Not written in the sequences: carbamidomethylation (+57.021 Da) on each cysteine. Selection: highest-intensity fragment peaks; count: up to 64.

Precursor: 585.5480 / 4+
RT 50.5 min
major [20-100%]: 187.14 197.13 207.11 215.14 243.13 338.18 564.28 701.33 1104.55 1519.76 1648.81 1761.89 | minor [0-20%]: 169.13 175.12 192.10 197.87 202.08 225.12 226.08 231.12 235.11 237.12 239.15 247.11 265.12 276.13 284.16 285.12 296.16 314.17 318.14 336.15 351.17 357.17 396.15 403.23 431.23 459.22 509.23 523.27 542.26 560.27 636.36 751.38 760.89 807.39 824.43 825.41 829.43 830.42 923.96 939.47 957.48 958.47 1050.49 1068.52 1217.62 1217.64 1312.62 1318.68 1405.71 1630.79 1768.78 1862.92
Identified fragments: y1 = 175.12, y2 = 338.18, y4 = 564.28, y5 = 701.33, y5++ = 351.17, y6 = 829.43, y7 = 957.48, y8 = 1104.55, y9 = 1217.64, y10 = 1318.68, y11 = 1405.71, y12 = 1519.76, y13 = 1648.81, y14 = 1761.89, y15 = 1862.92, b2 = 243.13, b3 = 314.17, y7-H2O = 939.47, y12-H2O++ = 751.38, y13-H2O = 1630.79, b2-H2O = 225.12, b3-H2O = 296.16, b4-H2O = 459.22, b5-H2O = 560.27, b11-H2O = 1217.62, a2 = 215.14, internal-NS = 202.08, internal-AY-CO = 207.11, internal-AY = 235.11, internal-YT-CO = 237.12, internal-YT-H2O = 247.11, internal-YT = 265.12, internal-FQ = 276.13, internal-AYT-H2O = 318.14, internal-AYT = 336.15
Candidates: {"ELAYTLENSTLFQKHPEYR": 0.99}
Formula: C106H159N27O33 | Mass error: +1.5 ppm | Matched intensity: 77% | Cleavages seen: 16 of 18 | Organism: Sordaria macrospora | Neutral mass: 2338.163 Da | Residues whose order the peaks leave open: E1-L2, P16-E17

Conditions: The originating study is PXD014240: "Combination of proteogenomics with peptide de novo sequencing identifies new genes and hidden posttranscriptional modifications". Sample source (organism): Sordaria macrospora. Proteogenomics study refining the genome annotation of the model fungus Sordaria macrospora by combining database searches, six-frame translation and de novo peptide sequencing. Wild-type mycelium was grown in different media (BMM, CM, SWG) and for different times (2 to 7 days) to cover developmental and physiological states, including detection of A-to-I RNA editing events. The sample: strain: R19027 (wild type); genotype: wild type; genome: PRJNA391581; material: mycelium; time: 7 days; medium: BMM liquid medium; method: trypsin digestion, pH 8. enzyme=trypsin.